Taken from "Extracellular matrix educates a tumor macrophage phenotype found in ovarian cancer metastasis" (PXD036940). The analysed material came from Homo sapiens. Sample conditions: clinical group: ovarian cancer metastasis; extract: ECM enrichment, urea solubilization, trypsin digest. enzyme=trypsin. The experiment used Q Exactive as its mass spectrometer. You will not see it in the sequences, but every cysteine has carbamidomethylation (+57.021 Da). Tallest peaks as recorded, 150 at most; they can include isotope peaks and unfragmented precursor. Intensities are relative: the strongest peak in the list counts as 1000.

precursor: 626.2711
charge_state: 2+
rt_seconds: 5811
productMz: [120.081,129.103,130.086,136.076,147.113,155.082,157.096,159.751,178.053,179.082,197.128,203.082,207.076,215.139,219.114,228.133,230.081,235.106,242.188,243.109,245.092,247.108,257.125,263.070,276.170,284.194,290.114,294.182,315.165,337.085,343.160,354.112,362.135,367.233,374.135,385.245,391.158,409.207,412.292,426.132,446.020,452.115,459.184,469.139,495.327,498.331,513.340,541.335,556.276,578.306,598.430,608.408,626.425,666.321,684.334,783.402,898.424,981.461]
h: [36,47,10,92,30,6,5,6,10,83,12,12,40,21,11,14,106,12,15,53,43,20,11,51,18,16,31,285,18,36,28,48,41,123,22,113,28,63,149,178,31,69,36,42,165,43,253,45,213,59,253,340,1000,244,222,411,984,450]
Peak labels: imm(F) (120.081); y1-H2O (129.103); y1-NH3 (130.086); imm(Y) (136.076); y1 (147.113); a1 (179.082); b1 (207.076); internal VQ (228.133); internal M[Oxidation]D (263.070); y2-H2O (276.170); b2-CH4SO (290.114); y2 (294.182); internal DVQ (343.160); b2 (354.112); internal M[Oxidation]DV (362.135); internal QFD (391.158); y3 (409.207); b3 (469.139); y4 (556.276); y5-H2O (666.321); y5 (684.334); y6 (783.402); y7 (898.424); y8-CH4SO (981.461)
ID: [Carbamyl]-YM[Oxidation]DVQFDFK (favoured)
Precursor neutral mass: 1250.528 Da